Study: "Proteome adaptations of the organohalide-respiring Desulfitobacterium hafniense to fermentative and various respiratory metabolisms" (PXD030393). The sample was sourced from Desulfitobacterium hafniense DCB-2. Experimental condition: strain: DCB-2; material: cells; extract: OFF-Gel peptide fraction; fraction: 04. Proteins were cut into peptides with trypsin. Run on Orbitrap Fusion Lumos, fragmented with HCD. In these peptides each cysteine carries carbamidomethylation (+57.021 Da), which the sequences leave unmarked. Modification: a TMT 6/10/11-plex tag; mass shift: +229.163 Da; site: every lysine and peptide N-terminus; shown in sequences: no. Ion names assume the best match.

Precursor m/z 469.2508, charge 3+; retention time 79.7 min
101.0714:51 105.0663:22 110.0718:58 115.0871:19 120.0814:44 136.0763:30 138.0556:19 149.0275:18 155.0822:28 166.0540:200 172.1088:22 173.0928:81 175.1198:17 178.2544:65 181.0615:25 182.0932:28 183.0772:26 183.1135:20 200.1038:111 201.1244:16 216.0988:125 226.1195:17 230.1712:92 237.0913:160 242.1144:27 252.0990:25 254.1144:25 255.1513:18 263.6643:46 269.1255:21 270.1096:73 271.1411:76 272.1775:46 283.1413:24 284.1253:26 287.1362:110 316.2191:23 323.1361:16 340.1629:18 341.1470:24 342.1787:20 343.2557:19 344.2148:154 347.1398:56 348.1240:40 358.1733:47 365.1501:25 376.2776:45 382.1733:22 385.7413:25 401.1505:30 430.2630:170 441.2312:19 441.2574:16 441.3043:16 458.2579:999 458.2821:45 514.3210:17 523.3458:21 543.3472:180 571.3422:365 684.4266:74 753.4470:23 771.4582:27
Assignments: 166.0540 y1 +M(+15.99); 237.0913 y2 +A; 365.1501 y3 +Q; 344.2148 b1 +N; 458.2579 b2 +N; 571.3422 b3 +I; 684.4266 b4 +L; 771.4582 b5 +S; 173.0928 y2-CH4SO; 347.1398 y3-H2O; 348.1240 y3-NH3; 441.2312 b2-NH3; 753.4470 b5-H2O; 316.2191 a1; 430.2630 a2; 543.3472 a3; 172.1088 QA-CO internal; 183.1135 LS-H2O internal; 200.1038 QA internal; 201.1244 LS internal; 216.0988 SQ internal; 269.1255 SQA-H2O internal; 271.1411 QAA internal; 287.1362 SQA internal; 342.1787 AAQA internal; 358.1733 SQAA internal; 101.0714 imm(Q); 230.1712 intact tag
Sequence: NNILSQAAQAM(+15.99)
ID confidence: 0.99
Close rivals: none close
PTMs: oxidation on M11; Chemical formula: C55[13C]4H101N16[15N]O20S; Theoretical neutral mass: 1404.7234 Da; Backbone bonds with an ion: 8 of 10; Protein match: Flagellin (Dhaf_4189, B8FTV4); Location: 359-369; Neutral mass: 1404.731 Da; Cleavage: one end was not made by the enzyme; Residues whose order the peaks leave open: Q6-A8